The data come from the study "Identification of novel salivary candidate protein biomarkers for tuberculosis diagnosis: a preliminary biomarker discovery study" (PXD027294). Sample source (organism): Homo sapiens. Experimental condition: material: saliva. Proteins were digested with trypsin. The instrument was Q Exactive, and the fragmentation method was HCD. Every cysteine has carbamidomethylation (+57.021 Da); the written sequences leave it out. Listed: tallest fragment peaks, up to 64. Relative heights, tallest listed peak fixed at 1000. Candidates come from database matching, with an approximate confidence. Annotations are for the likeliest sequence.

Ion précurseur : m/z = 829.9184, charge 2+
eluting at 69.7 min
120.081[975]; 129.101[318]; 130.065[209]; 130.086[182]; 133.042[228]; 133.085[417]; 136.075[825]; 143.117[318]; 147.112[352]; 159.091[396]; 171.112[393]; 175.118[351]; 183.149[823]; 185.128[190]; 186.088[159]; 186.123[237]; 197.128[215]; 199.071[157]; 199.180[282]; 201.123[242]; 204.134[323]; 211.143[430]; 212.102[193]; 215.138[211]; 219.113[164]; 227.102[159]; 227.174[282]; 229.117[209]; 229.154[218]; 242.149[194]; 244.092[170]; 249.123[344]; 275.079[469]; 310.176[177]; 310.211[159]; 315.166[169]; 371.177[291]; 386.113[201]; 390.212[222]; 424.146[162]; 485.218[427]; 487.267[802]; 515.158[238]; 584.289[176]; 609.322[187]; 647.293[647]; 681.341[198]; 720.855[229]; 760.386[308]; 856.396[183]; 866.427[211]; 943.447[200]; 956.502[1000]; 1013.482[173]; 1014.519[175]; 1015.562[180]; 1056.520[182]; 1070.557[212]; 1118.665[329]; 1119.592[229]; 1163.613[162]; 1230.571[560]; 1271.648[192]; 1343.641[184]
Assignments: 147.112 -> y1; 204.134 -> y2; 390.212 -> y3; 487.267 -> y4; 647.293 -> y5; 760.386 -> y6; 956.502 -> y8; 1070.557 -> y9; 1230.571 -> y10; 1343.641 -> y11; 720.855 -> y12²⁺; 219.113 -> b2; 129.101 -> y1-H2O; 130.086 -> y1-NH3; 186.123 -> y2-H2O; 310.211 -> internal PVL; 485.218 -> internal PICN; 681.341 -> internal PICNPV; 120.081 -> immonium F; 133.042 -> immonium C(cam); 159.091 -> immonium W
Call: FAPICNPVLCPWGK
Probability correct: 0.90
Mods: only the fixed ones
Chemical formula: C77H115N19O18S2
Calculated monoisotopic mass: 1657.8109 Da
Matched intensity: 42%
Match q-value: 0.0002
Source protein: S-formylglutathione hydrolase (ESD, P10768)
Position in protein: 172-185
Organism: Homo sapiens
Neutral mass: 1657.822 Da
Order taken from the database: F1-A2, P7-V8